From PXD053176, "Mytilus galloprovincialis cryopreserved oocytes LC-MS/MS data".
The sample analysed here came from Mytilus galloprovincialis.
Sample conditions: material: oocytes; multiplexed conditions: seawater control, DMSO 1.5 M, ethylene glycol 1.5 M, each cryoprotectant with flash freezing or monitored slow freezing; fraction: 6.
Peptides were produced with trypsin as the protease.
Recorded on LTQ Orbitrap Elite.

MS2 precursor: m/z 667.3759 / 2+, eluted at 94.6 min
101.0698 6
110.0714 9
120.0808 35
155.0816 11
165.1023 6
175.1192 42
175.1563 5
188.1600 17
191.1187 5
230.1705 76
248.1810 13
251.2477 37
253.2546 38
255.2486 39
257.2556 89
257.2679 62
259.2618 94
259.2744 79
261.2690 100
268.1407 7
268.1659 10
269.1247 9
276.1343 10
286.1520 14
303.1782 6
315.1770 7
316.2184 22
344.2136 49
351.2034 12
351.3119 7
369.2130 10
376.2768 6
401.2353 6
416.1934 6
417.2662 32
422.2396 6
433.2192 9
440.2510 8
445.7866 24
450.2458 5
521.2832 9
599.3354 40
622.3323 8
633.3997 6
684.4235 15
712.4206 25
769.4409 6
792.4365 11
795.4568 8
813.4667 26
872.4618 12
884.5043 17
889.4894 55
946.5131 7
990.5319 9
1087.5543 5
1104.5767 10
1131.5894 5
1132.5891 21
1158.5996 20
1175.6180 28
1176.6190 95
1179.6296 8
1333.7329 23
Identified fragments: y1 +R at 175.1192, y2 +Q at 303.1782, y3 +F at 450.2458, y4 +A at 521.2832, y5 +T at 622.3323, y7 +GL at 792.4365, y8 +P at 889.4894, y9 +T at 990.5319, b1 +[TMT6plex]-N at 344.2136, b4 +TPG at 599.3354, b5 +L at 712.4206, b6 +T at 813.4667, b7 +A at 884.5043, y2-NH3 at 286.1520, y3-NH3 at 433.2192, y8-NH3 at 872.4618, b6-H2O at 795.4568, a1 at 316.2184, a2 at 417.2662, a5 at 684.4235, internal-PGL at 268.1659, internal-TPGL at 369.2130, internal-PGLTA at 440.2510, imm. Q at 101.0698, imm. F at 120.0808, whole tag at 230.1705
First choice: [TMT6plex]-NTPGLTAFQR
Probability: 0.99
PTMs: a TMT 6/10/11-plex tag on the N-terminus
Monoisotopic mass: 1332.7353 Da
Mass error: +1.5 ppm
Matched intensity: 37%
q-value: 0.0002
Protein match: CD109 antigen (MGAL_10B063223, A0A8B6BTN2)
Observed mass: 1332.737 Da
Order not fixed by the main ion series: none